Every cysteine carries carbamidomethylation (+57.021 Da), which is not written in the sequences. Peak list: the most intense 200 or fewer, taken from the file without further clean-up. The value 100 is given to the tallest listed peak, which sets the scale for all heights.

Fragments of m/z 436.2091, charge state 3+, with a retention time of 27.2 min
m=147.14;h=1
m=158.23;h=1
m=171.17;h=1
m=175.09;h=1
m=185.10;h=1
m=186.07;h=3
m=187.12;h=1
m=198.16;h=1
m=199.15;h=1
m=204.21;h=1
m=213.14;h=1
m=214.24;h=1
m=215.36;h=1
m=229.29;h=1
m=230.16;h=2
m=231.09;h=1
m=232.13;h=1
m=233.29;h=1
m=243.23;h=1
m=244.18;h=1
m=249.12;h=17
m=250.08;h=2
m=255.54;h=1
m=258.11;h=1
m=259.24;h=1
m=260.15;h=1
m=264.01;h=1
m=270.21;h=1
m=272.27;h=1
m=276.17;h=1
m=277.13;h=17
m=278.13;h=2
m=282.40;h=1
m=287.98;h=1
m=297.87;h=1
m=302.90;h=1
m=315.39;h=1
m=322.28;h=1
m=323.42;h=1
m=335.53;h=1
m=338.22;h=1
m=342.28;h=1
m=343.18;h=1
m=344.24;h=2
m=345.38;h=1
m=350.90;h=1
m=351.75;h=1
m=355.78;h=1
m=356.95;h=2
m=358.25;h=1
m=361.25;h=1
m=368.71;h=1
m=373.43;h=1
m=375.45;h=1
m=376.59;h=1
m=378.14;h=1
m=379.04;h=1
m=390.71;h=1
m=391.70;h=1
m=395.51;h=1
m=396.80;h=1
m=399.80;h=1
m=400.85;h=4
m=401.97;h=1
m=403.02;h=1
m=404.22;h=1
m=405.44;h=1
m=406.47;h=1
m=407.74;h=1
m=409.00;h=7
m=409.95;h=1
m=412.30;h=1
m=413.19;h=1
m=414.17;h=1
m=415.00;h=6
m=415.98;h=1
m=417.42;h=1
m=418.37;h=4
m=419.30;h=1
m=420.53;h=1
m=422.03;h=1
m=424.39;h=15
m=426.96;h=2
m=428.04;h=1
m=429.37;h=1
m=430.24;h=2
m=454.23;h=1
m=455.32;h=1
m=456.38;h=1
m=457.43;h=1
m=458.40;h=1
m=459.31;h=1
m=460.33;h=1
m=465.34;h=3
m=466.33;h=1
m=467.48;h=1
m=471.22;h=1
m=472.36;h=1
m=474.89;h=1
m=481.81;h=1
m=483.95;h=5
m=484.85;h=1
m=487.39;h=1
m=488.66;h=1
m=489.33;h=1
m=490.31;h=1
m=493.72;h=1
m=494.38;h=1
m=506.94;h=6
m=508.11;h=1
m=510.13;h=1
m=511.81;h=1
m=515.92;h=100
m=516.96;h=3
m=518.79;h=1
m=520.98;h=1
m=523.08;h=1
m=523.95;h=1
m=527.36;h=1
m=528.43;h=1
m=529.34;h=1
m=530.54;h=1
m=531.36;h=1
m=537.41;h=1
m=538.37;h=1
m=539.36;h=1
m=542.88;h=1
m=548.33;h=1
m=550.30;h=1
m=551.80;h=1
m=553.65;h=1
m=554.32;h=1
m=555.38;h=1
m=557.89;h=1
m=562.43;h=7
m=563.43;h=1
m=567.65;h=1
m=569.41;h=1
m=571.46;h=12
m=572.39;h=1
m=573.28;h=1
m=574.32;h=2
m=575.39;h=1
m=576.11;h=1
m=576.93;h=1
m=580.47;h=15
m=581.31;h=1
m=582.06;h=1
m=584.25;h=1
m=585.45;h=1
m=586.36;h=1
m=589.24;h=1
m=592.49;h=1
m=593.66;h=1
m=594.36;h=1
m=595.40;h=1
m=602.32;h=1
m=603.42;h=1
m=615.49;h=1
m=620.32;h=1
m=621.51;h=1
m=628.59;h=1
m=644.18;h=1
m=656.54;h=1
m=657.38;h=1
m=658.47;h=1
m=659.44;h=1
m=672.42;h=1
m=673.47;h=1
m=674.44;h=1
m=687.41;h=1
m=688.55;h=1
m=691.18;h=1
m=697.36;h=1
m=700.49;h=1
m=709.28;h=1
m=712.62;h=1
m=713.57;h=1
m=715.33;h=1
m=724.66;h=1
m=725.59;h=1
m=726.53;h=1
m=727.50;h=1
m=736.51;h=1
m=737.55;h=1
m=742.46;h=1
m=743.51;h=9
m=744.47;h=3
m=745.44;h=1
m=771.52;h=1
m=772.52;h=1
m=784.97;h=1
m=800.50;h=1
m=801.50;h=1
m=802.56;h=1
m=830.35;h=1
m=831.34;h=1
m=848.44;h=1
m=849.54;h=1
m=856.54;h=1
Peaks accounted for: 574.32 [y4], 400.85 [y6(2+)], 465.34 [y7(2+)], 515.92 [y8(2+)], 580.47 [y9(2+)], 277.13 [b2], 424.39 [b7(2+)], 571.46 [y9-H2O(2+)], 249.12 [a2], 575.39 [y4+i]
Peptide: FETELLDHM[+15.9949]R
Estimated confidence: 99%
Other possibilities: -
PTMs: oxidation on M9
Monoisotopic mass: 1305.6023 Da
Mass error: +2.4 ppm
Bonds covered: 6 of 9
Organism: Mycobacterium tuberculosis
Order taken from the database: H8-R10

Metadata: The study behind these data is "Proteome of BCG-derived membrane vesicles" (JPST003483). The biological material was derived from Mycobacterium tuberculosis variant bovis BCG. Recorded for this sample: strain: BCG; material: membrane vesicles; extract: SDS-PAGE in-gel tryptic digest. Protease used: trypsin. The mass spectrometer was LTQ Orbitrap Velos Pro. Low-resolution MS/MS; allow 0.5 m/z on fragment masses.